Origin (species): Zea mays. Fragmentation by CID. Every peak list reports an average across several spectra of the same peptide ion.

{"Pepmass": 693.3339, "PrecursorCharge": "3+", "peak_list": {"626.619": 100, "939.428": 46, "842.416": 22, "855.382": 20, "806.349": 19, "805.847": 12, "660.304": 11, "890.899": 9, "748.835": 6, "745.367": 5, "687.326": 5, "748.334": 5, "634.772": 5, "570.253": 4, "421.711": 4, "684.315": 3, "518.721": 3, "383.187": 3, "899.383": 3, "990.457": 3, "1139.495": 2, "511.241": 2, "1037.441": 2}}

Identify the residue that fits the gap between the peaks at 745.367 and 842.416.
Spacing 97.049 -> proline (P), residue mass 97.053.

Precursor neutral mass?
By the relation M = (m/z − 1.00728) × 3, M is 2076.980 Da.

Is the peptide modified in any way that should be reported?
Yes. What should be reported: carbamidomethylation on C10.

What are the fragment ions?
745.37 -> y_6, 842.42 -> y_7, 421.71 -> y_7++, 1139.50 -> y_9, 570.25 -> y_9++, 634.77 -> y_10++, 684.32 -> y_11++, 748.33 -> y_12++, 805.85 -> y_13++, 855.38 -> y_14++, 890.90 -> y_15++, 939.43 -> y_16++, 626.62 -> y_16+++, 660.30 -> y_17+++, 687.33 -> precursor-H2O+++, 383.19 -> int(PAVD), 511.24 -> int(PAVDQ), 748.84 -> y_12++ iso1, 806.35 -> y_13++ iso1

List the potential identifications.
VTPAVDQVEC[Carbamidomethyl]HPGWQQAR
ID confidence: 0.99